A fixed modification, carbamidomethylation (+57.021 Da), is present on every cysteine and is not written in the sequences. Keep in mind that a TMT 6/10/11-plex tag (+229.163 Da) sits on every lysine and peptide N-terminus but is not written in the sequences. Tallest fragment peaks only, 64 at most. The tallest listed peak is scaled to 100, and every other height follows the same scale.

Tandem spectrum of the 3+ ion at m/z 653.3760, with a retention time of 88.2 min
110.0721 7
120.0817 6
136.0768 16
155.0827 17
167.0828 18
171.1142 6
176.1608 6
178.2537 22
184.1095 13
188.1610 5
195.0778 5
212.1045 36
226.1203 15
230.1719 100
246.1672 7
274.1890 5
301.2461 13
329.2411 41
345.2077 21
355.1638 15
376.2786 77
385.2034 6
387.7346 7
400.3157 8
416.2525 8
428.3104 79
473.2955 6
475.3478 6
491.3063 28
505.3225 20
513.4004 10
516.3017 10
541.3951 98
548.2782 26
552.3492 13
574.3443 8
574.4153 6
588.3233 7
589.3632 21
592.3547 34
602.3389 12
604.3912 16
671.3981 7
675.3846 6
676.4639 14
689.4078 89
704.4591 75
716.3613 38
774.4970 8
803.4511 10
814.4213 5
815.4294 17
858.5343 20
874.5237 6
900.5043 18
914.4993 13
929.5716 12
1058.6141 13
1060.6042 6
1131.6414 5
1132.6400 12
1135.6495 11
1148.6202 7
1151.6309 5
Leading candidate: VVIYPGAEPNPTDK 99%
Modifications: only the fixed ones
Chemical formula: C84[13C]8H146N18[15N]2O26
Mass error: +6.9 ppm
Share of listed intensity explained: 70%
Cleavages seen: 12 of 13
Source protein: Iron-containing alcohol dehydrogenase (Dhaf_0514, B8FUT5)
Position in protein: 66-79
Order taken from the database: P5-G6
Matched peaks: {"Y immonium": 136.0768, "internal-PG": 155.0827, "internal-PN-CO": 184.1095, "internal-PN": 212.1045, "internal-PGA": 226.1203, "whole tag": 230.1719, "a_1": 301.2461, "b_1": 329.2411, "y_4^2": 345.2077, "internal-PGAE": 355.1638, "y_1": 376.2786, "a_2": 400.3157, "b_2": 428.3104, "y_2-H2O": 473.2955, "y_2": 491.3063, "a_3": 513.4004, "b_3": 541.3951, "y_3-H2O": 574.3443, "y_3": 592.3547, "y_4-H2O": 671.3981, "a_4": 676.4639, "y_4": 689.4078, "b_4": 704.4591, "y_5": 803.4511, "b_6": 858.5343, "y_6": 900.5043, "b_7": 929.5716, "b_8": 1058.6141}

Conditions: The biological source of the sample is Desulfitobacterium hafniense DCB-2. Sample conditions: strain: DCB-2; material: cells; extract: OFF-Gel peptide fraction; fraction: 02. enzyme=trypsin. Acquired on Orbitrap Fusion Lumos with HCD.